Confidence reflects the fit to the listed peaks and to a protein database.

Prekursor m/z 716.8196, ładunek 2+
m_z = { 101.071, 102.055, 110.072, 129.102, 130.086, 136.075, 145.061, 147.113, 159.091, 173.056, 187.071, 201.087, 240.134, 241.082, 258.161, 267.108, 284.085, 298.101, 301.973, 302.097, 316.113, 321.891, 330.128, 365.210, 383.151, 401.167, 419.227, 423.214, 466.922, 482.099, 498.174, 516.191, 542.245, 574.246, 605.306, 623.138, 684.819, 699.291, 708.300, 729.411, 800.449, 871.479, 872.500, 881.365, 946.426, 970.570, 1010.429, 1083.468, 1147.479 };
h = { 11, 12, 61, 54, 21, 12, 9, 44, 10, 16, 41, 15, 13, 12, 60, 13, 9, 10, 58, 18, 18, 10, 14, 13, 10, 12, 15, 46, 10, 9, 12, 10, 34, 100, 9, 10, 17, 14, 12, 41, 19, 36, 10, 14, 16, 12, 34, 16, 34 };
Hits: {"WVHEM[Oxidation]EWSGQK": "99%"}
Mass error: +0.4 ppm; Matched intensity: 56%; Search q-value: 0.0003; Order taken from the database: W1-V2, E4-M5, S8-Q10
Peak assignments: 101.071 [imm. Q] | 102.055 [imm. E] | 110.072 [imm. H] | 129.102 [y1-H2O] | 130.086 [y1-NH3] | 145.061 [SG internal] | 147.113 [y1] | 159.091 [imm. W] | 258.161 [a2] | 267.108 [HE internal] | 419.227 [y4] | 423.214 [b3] | 542.245 [y9-CH4SO(2+)] | 574.246 [y9(2+)] | 605.306 [y5] | 684.819 [precursor-CH4SO(2+)] | 699.291 [b5] | 708.300 [precursor-NH3(2+)] | 946.426 [y8-CH4SO] | 1010.429 [y8] | 1147.479 [y9]

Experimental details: The specimen is from Arabidopsis thaliana. Sample details: strain: Columbia-0; genotype: wild type. The digestion used trypsin. Fragmentation: HCD; instrument: Q Exactive HF.